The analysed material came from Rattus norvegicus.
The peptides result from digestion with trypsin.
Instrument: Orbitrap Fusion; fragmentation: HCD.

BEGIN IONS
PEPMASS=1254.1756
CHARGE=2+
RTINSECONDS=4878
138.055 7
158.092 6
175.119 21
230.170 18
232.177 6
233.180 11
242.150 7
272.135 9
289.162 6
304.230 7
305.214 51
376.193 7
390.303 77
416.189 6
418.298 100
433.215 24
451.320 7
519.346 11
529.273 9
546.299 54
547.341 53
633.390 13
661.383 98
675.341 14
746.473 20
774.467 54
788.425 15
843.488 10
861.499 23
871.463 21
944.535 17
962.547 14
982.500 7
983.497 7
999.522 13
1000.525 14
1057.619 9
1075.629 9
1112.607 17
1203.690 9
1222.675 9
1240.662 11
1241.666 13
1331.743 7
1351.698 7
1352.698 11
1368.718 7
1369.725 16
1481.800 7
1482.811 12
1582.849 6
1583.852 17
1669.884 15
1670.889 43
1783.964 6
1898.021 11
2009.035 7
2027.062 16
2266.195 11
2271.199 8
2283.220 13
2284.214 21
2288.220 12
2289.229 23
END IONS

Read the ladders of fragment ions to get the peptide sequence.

Precursor (2+) at m/z 1254.1756: neutral mass 2506.337 Da.

y-ion ladder, read starting at the C-terminus, from H2O plus a proton (19.018):
y1 175.119: +156.101 = R
y2 289.162: +114.043 = N
y3 376.193: +87.031 = S
y4 433.215: +57.022 = G
y5 546.299: +113.084 = L/I
y6 675.341: +129.042 = E
y7 788.425: +113.084 = L/I
Step from the last y ion to MH+: 1718.92 = an unread stretch

b-ion ladder, read starting at the N-terminus, from a single proton (1.007):
b1 418.298: +417.291 = L/I with the terminal +304.21
b2 547.341: +129.043 = E
b3 661.383: +114.042 = N
b4 774.467: +113.084 = L/I
b5 861.499: +87.032 = S
b6 962.547: +101.048 = T
b7 1075.629: +113.082 = L/I
b8 1203.690: +128.061 = Q
b9 1331.743: +128.053 = Q

Between the cleavages of b 1331.743 and y 788.425, by the precursor mass: 388.18 = an unread stretch

Putting the steps together: (tmtpro)-LENLSTLQQ[388.18 Da]LELGSNR. This is not a full sequence. Mass does not tell L from I, so L stands for either.

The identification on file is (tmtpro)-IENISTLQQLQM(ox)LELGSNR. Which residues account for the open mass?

LQM(ox) accounts for the 388.18 gap (calc. 388.178).
Total: 2506.339 Da calculated, 2506.337 Da from the precursor.

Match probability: 0.99
Matched peaks: 175.119 [y1], 289.162 [y2], 376.193 [y3], 433.215 [y4], 546.299 [y5], 675.341 [y6], 788.425 [y7], 418.298 [b1], 547.341 [b2], 661.383 [b3], 774.467 [b4], 861.499 [b5], 962.547 [b6], 1075.629 [b7], 1203.690 [b8], 1331.743 [b9], 158.092 [y1-NH3], 272.135 [y2-NH3], 416.189 [y4-NH3], 529.273 [y5-NH3], 871.463 [y8-CH4SO], 999.522 [y9-CH4SO], 1112.607 [y10-CH4SO], 1240.662 [y11-CH4SO], 1368.718 [y12-CH4SO], 1481.800 [y13-CH4SO], 1582.849 [y14-CH4SO], 1669.884 [y15-CH4SO], 843.488 [b5-H2O], 944.535 [b6-H2O], 1057.619 [b7-H2O], 390.303 [a1], 519.346 [a2], 633.390 [a3], 746.473 [a4], 242.150 [int LQ], 305.214 [tag ion], 1000.525 [y9-CH4SO 13C], 1241.666 [y11-CH4SO 13C], 1482.811 [y13-CH4SO 13C]